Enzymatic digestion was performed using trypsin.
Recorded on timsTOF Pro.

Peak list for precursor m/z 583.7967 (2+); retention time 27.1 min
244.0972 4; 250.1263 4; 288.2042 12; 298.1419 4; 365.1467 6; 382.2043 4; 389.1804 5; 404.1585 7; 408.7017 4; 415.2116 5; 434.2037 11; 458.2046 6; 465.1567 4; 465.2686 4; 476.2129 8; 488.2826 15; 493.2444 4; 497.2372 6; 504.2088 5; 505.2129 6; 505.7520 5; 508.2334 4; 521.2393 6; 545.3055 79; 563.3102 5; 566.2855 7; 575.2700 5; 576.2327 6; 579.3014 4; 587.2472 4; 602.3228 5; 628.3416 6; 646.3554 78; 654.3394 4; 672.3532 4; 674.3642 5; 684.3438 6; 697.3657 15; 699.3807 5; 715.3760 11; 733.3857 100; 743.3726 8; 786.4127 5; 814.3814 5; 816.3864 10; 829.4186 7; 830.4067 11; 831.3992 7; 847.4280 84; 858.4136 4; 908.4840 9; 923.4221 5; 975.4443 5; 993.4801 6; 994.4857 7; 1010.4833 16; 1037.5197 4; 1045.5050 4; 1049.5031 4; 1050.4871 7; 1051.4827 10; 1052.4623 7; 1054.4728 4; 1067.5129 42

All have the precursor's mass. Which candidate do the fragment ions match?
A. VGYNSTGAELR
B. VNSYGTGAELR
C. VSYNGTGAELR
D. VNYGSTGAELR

A = VGYNSTGAELR.

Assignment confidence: 0.99
Annotated peaks: 288.2042 y2, 365.1467 int YNS, 415.2116 y8-H2O++, 434.2037 b4, 488.2826 y4, 493.2444 a5, 497.2372 y9-NH3++, 504.2088 b5-NH3, 505.7520 y9++, 521.2393 b5, 545.3055 y5, 628.3416 y6-H2O, 646.3554 y6, 715.3760 y7-H2O, 733.3857 y7, 829.4186 y8-H2O, 830.4067 y8-NH3, 847.4280 y8, 975.4443 b10-NH3, 1010.4833 y9, 1049.5031 y10-H2O, 1050.4871 y10-NH3, 1067.5129 y10